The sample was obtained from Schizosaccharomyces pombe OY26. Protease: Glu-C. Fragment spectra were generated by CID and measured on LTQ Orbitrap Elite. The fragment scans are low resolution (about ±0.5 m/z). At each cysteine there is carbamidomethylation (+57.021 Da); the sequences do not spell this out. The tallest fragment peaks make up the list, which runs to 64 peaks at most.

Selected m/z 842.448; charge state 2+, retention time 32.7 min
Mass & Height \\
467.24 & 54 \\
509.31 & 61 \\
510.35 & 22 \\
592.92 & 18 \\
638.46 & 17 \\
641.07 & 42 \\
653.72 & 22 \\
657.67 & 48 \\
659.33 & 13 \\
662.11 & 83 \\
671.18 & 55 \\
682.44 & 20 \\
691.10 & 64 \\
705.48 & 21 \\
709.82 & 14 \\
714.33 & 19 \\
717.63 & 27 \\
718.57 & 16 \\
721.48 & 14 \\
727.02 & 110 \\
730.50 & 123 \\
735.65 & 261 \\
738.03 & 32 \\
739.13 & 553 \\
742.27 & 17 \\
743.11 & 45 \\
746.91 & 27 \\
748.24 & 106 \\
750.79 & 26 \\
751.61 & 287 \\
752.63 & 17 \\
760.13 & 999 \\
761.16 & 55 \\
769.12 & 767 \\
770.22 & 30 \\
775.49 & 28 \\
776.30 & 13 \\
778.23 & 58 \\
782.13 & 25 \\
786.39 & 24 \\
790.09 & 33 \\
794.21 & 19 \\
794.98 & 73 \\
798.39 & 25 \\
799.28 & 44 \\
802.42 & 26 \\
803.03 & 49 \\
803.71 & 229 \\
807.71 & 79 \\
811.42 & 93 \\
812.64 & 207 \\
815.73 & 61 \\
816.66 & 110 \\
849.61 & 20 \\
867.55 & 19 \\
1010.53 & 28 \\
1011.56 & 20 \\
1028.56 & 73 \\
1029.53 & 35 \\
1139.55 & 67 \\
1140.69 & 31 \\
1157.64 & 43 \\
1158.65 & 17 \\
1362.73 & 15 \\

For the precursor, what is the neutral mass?
By the relation M = (m/z − 1.00728) × 2, M is 1682.881 Da.

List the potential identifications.
1. VDRREPNTGKNLRE, confident

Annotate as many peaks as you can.
b4-H2O	509.31
y12^2+	735.65
b13-H2O^2+	760.13
b13^2+	769.12
y9-H2O	1010.53
y9	1028.56
y9 isotope	1029.53
y10-H2O	1139.55
y10	1157.64
y10 isotope	1158.65

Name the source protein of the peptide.
Heat shock protein sti1 homolog (sti1, Q9USI5), residues 496 to 509.

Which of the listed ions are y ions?
y9, y10 and y12.

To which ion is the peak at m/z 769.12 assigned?
At m/z 769.12: b13^2+, corresponding to the first 13 residues (VDRREPNTGKNLR), charge 2+.

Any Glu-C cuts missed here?
Zero.